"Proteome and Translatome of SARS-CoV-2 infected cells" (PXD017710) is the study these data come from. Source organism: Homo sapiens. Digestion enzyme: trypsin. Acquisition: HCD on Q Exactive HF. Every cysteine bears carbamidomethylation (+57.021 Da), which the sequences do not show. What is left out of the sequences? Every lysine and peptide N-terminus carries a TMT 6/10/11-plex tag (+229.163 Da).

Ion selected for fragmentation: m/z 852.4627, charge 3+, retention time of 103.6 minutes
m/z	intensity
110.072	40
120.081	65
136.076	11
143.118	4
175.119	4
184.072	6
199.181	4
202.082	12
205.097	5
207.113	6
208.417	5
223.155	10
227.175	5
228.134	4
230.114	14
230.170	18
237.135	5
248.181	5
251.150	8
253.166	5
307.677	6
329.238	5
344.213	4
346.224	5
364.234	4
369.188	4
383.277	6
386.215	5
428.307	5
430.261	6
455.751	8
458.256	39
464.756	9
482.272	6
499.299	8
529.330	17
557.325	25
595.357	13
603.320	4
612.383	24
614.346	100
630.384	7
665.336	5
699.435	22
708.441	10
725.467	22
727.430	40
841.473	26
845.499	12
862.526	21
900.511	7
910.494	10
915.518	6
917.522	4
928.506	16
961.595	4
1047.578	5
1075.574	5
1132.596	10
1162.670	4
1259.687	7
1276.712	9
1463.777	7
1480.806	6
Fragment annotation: 230.114 = y(2)+ +PN, 386.215 = y(3)+ +R, 499.299 = y(4)+ +L, 612.383 = y(5)+ +I, 725.467 = y(6)+ +I, 862.526 = y(7)+ +H, 961.595 = y(8)+ +V, 1162.670 = y(10)+ +SN, 1276.712 = y(12)+ +GG, 1480.806 = y(14)+ +GF, 344.213 = b(2)+ +GG, 458.256 = b(3)+ +N, 557.325 = b(4)+ +V, 614.346 = b(5)+ +G, 727.430 = b(6)+ +I, 841.473 = b(7)+ +N, 928.506 = b(8)+ +S, 1075.574 = b(9)+ +F, 1132.596 = b(10)+ +G, 369.188 = y(3)-NH3+, 482.272 = y(4)-NH3+, 595.357 = y(5)-NH3+, 708.441 = y(6)-NH3+, 845.499 = y(7)-NH3+, 1259.687 = y(12)-NH3+, 1463.777 = y(14)-NH3+, 910.494 = b(8)-H2O+, 430.261 = a(3)+, 529.330 = a(4)+, 699.435 = a(6)+, 900.511 = a(8)+, 1047.578 = a(9)+, 184.072 = internal NS-H2O, 199.181 = internal II-CO, 202.082 = internal NS, 205.097 = internal FG, 223.155 = internal HI-CO, 227.175 = internal II, 228.134 = internal IN, 237.135 = internal VH, 251.150 = internal HI, 364.234 = internal HII, 383.277 = internal ILR, 110.072 = Imm-H, 120.081 = Imm-F, 230.170 = cleaved tag
Proposed peptide: GGNVGINSFGFGGSNVHIILRPN
How sure: 99%
Could also be: none
Formula: C111[13C]4H180N33[15N]O32
Mass error: +2.2 ppm
Backbone bonds with an ion: 18 of 22
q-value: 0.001
Order taken from the database: G1-G2, S14-N15, P22-N23